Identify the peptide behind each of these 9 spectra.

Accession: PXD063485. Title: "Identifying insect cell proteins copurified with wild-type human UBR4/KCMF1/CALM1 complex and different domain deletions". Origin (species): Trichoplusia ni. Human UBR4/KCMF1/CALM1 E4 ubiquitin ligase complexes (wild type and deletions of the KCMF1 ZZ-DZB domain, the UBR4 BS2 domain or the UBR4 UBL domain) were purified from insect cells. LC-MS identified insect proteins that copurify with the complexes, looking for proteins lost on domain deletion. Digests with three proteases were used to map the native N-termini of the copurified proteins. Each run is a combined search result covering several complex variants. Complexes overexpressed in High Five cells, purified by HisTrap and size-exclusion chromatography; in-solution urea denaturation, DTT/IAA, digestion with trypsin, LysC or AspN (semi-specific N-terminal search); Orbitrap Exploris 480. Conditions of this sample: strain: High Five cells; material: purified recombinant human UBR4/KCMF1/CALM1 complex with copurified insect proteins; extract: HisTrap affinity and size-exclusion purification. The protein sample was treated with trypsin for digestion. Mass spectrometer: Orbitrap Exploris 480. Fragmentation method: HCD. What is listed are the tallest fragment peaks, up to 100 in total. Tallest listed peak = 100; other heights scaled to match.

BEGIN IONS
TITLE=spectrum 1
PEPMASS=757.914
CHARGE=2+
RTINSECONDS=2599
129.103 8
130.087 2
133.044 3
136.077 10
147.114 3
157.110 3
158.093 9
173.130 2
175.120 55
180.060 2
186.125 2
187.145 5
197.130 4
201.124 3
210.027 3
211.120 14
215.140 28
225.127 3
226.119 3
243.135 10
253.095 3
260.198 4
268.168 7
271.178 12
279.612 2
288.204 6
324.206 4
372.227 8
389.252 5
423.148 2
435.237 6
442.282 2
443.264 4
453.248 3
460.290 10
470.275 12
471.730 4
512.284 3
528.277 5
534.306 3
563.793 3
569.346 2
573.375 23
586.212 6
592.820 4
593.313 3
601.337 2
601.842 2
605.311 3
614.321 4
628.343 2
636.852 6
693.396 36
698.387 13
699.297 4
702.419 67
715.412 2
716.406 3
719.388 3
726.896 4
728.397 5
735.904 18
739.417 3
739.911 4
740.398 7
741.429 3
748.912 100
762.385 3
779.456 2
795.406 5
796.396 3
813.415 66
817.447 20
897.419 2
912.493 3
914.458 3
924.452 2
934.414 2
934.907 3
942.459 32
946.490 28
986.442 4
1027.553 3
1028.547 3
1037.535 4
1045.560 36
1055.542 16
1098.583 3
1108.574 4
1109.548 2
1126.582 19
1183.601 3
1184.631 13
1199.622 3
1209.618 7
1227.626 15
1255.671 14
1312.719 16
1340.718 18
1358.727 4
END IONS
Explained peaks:
* 157.110 = y1-H2O
* 158.093 = y1-NH3
* 175.120 = y1
* 215.140 = a2
* 225.127 = b2-H2O
* 243.135 = b2
* 271.178 = y2-NH3
* 288.204 = y2
* 372.227 = y3-NH3
* 389.252 = y3
* 442.282 = y4-H2O
* 443.264 = y4-NH3
* 453.248 = b4-NH3
* 460.290 = y4
* 470.275 = b4
* 471.730 = b8++
* 528.277 = b9++
* 563.793 = b10++
* 569.346 = b5
* 573.375 = y5
* 592.820 = y10-NH3++
* 601.337 = y10++
* 601.842 = y10++ M+1
* 605.311 = b11-H2O++
* 614.321 = b11++
* 628.343 = y11-NH3++
* 636.852 = y11++
* 693.396 = y12++
* 698.387 = b6
* 702.419 = y6
* 748.912 = prec-H2O++
* 795.406 = b7-H2O
* 796.396 = b7-NH3
* 813.415 = b7
* 817.447 = y7
* 914.458 = a8
* 924.452 = b8-H2O
* 942.459 = b8
* 946.490 = y8
* 1027.553 = y9-H2O
* 1028.547 = y9-H2O M+1
* 1037.535 = b9-H2O
* 1045.560 = y9
* 1055.542 = b9
* 1098.583 = a10
* 1108.574 = b10-H2O
* 1109.548 = b10-NH3
* 1126.582 = b10
* 1184.631 = y10-NH3
* 1209.618 = b11-H2O
* 1227.626 = b11
* 1255.671 = y11-NH3
* 1312.719 = a12
* 1340.718 = b12
Match: ELARVEDEIATLR
Match confidence: near certain, 99%
Modifications: none | Theoretical neutral mass: 1513.8100 Da

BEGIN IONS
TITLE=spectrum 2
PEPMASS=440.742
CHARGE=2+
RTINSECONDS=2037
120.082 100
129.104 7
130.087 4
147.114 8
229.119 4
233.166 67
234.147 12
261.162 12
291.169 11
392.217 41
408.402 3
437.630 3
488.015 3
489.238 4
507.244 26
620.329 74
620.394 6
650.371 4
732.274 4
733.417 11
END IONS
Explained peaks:
* 120.082 = imm F
* 129.104 = y1-H2O
* 130.087 = y1-NH3
* 147.114 = y1
* 229.119 = ID internal
* 233.166 = a2
* 234.147 = y2
* 261.162 = b2
* 291.169 = y3
* 392.217 = y4
* 489.238 = y5-H2O
* 507.244 = y5
* 620.329 = y6
* 733.417 = y7
Match: FIIDTGSK
Match confidence: near certain, 99%
Modifications: none | Theoretical neutral mass: 879.4702 Da

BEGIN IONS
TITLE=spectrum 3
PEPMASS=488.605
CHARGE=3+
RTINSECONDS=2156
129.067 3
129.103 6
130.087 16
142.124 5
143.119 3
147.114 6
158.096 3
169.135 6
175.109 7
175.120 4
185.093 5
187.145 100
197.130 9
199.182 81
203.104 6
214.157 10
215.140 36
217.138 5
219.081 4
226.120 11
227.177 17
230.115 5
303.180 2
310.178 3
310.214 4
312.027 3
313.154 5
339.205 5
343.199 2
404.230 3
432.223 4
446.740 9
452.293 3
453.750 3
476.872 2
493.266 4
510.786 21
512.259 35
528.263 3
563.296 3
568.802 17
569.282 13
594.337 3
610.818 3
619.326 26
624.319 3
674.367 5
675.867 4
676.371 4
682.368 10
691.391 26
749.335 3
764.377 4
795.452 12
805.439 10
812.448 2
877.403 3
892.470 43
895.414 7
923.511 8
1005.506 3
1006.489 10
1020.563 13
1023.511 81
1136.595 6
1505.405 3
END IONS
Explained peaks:
* 129.103 = y1-H2O
* 130.087 = y1-NH3
* 147.114 = y1
* 187.145 = IT-CO internal
* 197.130 = IT-H2O internal
* 199.182 = a2
* 215.140 = IT internal
* 219.081 = MS internal
* 227.177 = b2
* 310.178 = y2
* 310.214 = b3-H2O
* 446.740 = y7++
* 512.259 = y8++
* 568.802 = y9++
* 594.337 = y4
* 610.818 = y10-NH3++
* 619.326 = y10++
* 674.367 = y5-NH3
* 675.867 = y11++
* 676.371 = y11++ M+1
* 691.391 = y5
* 805.439 = y6
* 892.470 = y7
* 1005.506 = y8-H2O
* 1006.489 = y8-NH3
* 1023.511 = y8
* 1136.595 = y9
Match: IITIMSNPRQYK
Match confidence: near certain, 99%
Modifications: none | Theoretical neutral mass: 1462.7966 Da

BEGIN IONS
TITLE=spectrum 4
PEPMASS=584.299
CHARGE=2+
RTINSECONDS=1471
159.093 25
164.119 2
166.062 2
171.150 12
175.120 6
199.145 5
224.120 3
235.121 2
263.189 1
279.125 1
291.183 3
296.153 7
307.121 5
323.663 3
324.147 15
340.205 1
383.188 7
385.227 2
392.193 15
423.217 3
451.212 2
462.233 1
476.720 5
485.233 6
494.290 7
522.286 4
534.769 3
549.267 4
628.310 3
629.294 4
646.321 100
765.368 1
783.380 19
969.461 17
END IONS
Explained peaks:
* 159.093 = imm W
* 171.150 = a2
* 175.120 = y1
* 199.145 = b2
* 235.121 = HP internal
* 296.153 = WH-CO internal
* 323.663 = y6++
* 324.147 = WH internal
* 383.188 = y7-H2O++
* 385.227 = b3
* 392.193 = y7++
* 423.217 = VWH internal
* 462.233 = y4
* 476.720 = y8-NH3++
* 485.233 = y8++
* 494.290 = a4
* 522.286 = b4
* 534.769 = y9++
* 549.267 = y5
* 628.310 = y6-H2O
* 629.294 = y6-NH3
* 646.321 = y6
* 765.368 = y7-H2O
* 783.380 = y7
* 969.461 = y8
Match: VVWHPSGTER
Match confidence: near certain, 99%
Modifications: none | Theoretical neutral mass: 1166.5833 Da

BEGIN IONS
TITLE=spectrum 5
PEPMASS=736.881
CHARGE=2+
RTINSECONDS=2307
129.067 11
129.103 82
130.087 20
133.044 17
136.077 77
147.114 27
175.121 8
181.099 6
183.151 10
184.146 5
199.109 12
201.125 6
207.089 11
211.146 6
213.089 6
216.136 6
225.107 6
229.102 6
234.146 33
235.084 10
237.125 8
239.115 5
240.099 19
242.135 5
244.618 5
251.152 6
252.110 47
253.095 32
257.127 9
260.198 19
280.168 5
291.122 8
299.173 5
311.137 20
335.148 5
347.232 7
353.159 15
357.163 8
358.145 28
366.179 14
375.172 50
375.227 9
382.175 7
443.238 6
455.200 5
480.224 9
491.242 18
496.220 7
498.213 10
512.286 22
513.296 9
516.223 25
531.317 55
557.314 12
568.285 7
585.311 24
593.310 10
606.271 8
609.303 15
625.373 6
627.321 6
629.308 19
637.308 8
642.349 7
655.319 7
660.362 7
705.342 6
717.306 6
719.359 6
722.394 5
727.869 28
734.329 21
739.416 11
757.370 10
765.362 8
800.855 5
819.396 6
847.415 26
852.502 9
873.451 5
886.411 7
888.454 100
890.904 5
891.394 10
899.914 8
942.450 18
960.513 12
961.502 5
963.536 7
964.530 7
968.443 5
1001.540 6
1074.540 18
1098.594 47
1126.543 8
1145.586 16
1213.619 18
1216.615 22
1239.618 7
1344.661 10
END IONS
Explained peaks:
* 129.103 = y1-H2O
* 130.087 = y1-NH3
* 147.114 = y1
* 216.136 = y2-H2O
* 234.146 = y2
* 242.135 = b2-H2O
* 347.232 = y3
* 357.163 = b3-H2O
* 358.145 = b3-NH3
* 375.172 = b3
* 455.200 = b4-NH3
* 531.317 = y5
* 557.314 = a5
* 568.285 = b5-NH3
* 585.311 = b5
* 642.349 = y6-H2O
* 655.319 = b12-NH3++
* 660.362 = y6
* 888.454 = y8
* 942.450 = b8
* 1001.540 = y9
* 1098.594 = y10
* 1126.543 = b10
* 1213.619 = y11
* 1239.618 = b11
* 1344.661 = y12
Match: KMDPIPMEPSISK
Match confidence: near certain, 99%
Modifications: none | Theoretical neutral mass: 1471.7415 Da

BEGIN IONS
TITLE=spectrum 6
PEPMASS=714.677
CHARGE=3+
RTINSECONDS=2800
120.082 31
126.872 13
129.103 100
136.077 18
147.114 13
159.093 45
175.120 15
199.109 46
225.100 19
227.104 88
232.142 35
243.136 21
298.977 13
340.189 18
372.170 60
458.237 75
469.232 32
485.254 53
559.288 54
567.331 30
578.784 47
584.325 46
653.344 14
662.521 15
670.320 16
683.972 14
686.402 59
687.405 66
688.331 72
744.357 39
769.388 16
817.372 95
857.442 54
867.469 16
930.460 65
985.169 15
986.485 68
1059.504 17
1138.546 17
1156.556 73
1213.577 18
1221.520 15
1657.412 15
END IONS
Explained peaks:
* 136.077 = imm Y
* 175.120 = y1
* 199.109 = TP internal
* 227.104 = EP internal
* 232.142 = y2
* 243.136 = LE internal
* 340.189 = LEP internal
* 372.170 = b3
* 458.237 = y4
* 469.232 = LEPE internal
* 485.254 = b4
* 559.288 = y5
* 578.784 = y10++
* 584.325 = b5
* 670.320 = y6-H2O
* 688.331 = y6
* 744.357 = b6
* 817.372 = y7
* 857.442 = b7
* 930.460 = y8
* 986.485 = b8
* 1059.504 = y9
* 1138.546 = y10-H2O
* 1156.556 = y10
Match: AYHLVC[Carbamidomethyl]LEPELEETPEGR
Match confidence: near certain, 99%
Modifications: carbamidomethylation on C6 | Theoretical neutral mass: 2141.0099 Da

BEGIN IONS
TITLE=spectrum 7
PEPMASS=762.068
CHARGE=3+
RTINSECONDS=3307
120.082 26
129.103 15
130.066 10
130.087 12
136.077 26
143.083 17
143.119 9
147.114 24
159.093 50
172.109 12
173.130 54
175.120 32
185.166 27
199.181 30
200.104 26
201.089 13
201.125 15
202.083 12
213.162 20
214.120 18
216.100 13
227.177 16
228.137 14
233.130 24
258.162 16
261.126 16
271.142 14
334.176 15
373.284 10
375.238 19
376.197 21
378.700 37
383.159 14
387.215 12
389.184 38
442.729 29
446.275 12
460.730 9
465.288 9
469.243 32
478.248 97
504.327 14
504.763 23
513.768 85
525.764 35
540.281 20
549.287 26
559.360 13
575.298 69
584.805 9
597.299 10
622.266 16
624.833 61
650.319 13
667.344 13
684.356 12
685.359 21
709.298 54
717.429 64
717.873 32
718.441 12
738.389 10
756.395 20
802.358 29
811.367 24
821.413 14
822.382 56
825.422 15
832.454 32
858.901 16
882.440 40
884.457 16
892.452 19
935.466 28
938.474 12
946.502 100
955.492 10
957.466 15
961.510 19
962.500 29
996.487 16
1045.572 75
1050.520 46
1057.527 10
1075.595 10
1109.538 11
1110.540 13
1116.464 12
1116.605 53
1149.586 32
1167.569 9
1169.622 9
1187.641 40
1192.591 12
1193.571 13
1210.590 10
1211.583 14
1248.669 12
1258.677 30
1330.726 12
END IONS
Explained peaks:
* 172.109 = a2
* 175.120 = y1
* 200.104 = b2
* 214.120 = AAA internal
* 271.142 = b3
* 375.238 = y3
* 383.159 = b4-NH3
* 446.275 = y4
* 559.360 = y5
* 597.299 = b6-NH3
* 667.344 = b7-H2O
* 685.359 = b7
* 717.429 = y7
* 738.389 = b8-H2O
* 756.395 = b8
* 832.454 = y8
* 884.457 = b9
* 938.474 = b10-NH3
* 946.502 = y9
* 955.492 = b10
* 1045.572 = y10
* 1116.605 = y11
* 1169.622 = y12-H2O
* 1187.641 = y12
* 1258.677 = y13
Match: QAAELTAAQAAAAAVNDGTLASLR
Match confidence: near certain, 99%
Modifications: none | Theoretical neutral mass: 2283.1819 Da

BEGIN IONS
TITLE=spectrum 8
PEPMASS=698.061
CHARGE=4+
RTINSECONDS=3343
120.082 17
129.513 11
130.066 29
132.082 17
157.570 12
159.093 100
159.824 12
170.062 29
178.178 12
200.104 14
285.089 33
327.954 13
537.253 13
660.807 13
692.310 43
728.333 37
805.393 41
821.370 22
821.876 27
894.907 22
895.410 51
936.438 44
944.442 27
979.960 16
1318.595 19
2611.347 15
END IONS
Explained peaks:
* 120.082 = imm F
* 159.093 = imm W
* 200.104 = AQ internal
* 537.253 = y9++
* 692.310 = y6
* 728.333 = y13++
* 805.393 = y7
* 821.370 = y14++
* 821.876 = y14++ M+1
* 894.907 = y15++
* 936.438 = y8
* 944.442 = y16++
* 979.960 = y17++
* 1318.595 = y12
Match: WDNTDAQAVFWHSSAHMLGEAMER
Match confidence: very likely, 90%
Modifications: none | Theoretical neutral mass: 2788.2122 Da

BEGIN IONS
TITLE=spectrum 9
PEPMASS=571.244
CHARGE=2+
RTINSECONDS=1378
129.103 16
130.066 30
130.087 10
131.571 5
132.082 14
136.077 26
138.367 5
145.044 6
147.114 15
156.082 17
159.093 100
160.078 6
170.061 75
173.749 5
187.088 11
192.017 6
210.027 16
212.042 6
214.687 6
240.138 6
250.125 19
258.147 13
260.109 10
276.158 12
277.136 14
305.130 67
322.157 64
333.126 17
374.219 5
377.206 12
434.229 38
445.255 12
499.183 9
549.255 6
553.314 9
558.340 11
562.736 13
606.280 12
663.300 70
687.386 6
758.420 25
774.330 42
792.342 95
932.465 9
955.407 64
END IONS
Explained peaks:
* 129.103 = y1-H2O
* 130.087 = y1-NH3
* 136.077 = imm Y
* 147.114 = y1
* 159.093 = imm W
* 258.147 = y2-H2O
* 276.158 = y2
* 322.157 = a2
* 377.206 = y3
* 434.229 = y4
* 549.255 = y5
* 562.736 = prec-NH3++
* 606.280 = y6
* 663.300 = y7
* 774.330 = y8-H2O
* 792.342 = y8
* 955.407 = y9
Match: WYEGGDGTEK
Match confidence: near certain, 99%
Modifications: none | Theoretical neutral mass: 1140.4724 Da